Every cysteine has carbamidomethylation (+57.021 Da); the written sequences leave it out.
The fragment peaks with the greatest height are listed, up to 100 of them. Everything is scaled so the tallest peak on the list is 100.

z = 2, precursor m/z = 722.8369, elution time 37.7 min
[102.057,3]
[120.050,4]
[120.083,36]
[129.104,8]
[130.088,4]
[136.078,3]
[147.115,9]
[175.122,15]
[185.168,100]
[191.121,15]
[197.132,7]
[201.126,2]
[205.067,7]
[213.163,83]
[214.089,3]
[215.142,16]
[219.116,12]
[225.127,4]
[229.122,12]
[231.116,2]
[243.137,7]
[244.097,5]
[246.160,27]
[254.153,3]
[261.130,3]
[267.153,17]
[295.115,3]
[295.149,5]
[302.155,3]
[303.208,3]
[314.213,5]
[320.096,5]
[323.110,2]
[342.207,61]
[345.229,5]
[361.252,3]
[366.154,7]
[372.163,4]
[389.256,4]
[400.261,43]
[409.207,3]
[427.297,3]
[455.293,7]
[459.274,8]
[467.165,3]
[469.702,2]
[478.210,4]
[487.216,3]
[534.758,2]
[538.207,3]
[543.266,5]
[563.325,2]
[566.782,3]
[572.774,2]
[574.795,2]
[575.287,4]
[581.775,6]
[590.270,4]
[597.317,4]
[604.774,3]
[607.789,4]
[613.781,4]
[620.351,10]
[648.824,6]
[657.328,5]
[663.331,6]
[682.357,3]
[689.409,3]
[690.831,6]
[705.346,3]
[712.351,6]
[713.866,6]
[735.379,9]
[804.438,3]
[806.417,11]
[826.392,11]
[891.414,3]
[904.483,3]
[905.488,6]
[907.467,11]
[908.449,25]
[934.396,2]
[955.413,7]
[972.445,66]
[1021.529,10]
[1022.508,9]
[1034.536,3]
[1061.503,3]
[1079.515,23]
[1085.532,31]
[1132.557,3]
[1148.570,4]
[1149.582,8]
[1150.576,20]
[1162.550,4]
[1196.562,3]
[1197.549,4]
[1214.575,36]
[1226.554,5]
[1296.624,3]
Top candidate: AFM(+15.99)GDTADGYPGVK
Estimated confidence: 99%
Mods: oxidation on M3
Calculated monoisotopic mass: 1443.6340 Da
Error: +17.4 ppm
Share of listed intensity explained: 25%
Measured neutral mass: 1443.659 Da
Ions assigned: [(120.083, "Imm-F"), (129.104, "y1-H2O"), (130.088, "y1-NH3"), (136.078, "Imm-Y"), (147.115, "y1"), (191.121, "a2"), (219.116, "b2"), (244.097, "ADG internal"), (254.153, "PGV internal"), (302.155, "b3-CH4SO"), (303.208, "y3"), (320.096, "M(+15.99)GD internal"), (366.154, "b3"), (400.261, "y4"), (467.165, "FM(+15.99)GD internal"), (538.207, "b5"), (563.325, "y5"), (604.774, "y12-H2O²⁺"), (613.781, "y12²⁺"), (620.351, "y6"), (690.831, "precursor-CH4SO²⁺"), (735.379, "y7"), (806.417, "y8"), (907.467, "y9"), (1061.503, "y11-H2O"), (1079.515, "y11"), (1162.550, "y12-CH4SO"), (1226.554, "y12")]

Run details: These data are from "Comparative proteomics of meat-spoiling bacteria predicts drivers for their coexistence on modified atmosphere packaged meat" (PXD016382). Experimental condition: material: bacterial cells; medium: meat simulation medium; time: exponential growth phase. Protease: trypsin. Acquisition details: instrument Q Exactive HF-X, fragmentation HCD.